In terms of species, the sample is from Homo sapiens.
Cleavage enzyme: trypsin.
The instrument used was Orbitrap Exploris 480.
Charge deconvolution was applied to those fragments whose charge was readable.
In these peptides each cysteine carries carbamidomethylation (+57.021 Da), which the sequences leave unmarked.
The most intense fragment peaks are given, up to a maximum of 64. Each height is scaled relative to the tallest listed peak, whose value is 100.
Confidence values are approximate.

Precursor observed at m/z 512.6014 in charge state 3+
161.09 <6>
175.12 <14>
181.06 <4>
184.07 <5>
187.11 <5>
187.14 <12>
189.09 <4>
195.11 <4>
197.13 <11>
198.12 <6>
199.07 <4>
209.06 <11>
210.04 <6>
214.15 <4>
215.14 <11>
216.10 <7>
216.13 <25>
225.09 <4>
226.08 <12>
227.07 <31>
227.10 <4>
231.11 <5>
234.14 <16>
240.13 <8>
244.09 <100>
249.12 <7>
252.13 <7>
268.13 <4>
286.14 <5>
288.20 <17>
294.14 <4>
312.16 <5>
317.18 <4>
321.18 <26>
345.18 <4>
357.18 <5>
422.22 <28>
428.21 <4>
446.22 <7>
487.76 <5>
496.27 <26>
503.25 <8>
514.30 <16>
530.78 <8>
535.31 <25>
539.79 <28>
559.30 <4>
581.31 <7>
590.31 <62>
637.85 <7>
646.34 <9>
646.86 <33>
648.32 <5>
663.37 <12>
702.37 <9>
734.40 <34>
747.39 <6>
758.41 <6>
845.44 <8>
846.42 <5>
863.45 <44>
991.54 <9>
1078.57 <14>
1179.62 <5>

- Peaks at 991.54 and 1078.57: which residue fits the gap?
  Spacing 87.03 -> serine (S), residue mass 87.03.

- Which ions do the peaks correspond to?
  y2 +SK (234.14) | y3 +S (321.18) | y3++ (161.09) | y4 +T (422.22) | y5 +L (535.31) | y6 +Q (663.37) | y7 +A (734.40) | y8 +E (863.45) | y9 +K (991.54) | y9++ (496.27) | y10 +S (1078.57) | y10++ (539.79) | y11 +T (1179.62) | y11++ (590.31) | y12++ +I (646.86) | b2 +DQ (244.09) | b3 +I (357.18) | y2-H2O (216.13) | y6-NH3 (646.34) | y8-H2O (845.44) | y8-NH3 (846.42) | y9-NH3++ (487.76) | y10-H2O++ (530.78) | y11-H2O++ (581.31) | y12-H2O++ (637.85) | y13-NH3++ (702.37) | b2-H2O (226.08) | b2-NH3 (227.07) | b8-H2O++ (428.21) | a2 (216.10) | int. IT-CO (187.14) | int. TS (189.09) | int. IT-H2O (197.13) | int. IT (215.14) | int. TSK (317.18) | int. SKE (345.18) | int. TSKE (446.22)

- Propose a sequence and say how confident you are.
  DQITSKEAQLTSSK (0.99)

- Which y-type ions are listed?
  y2, y3, y4, y5, y6, y7, y8, y9, y10, y11 and y12.

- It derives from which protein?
  DNA repair protein RAD50 (RAD50, Q92878), residues 225 to 238.

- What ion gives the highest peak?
  The ion b2 accounts for m/z 244.09: the first 2 residues (DQ), charge 1+.

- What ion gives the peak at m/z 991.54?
  It is y9 at m/z 991.54: the last 9 residues (KEAQLTSSK), charge 1+.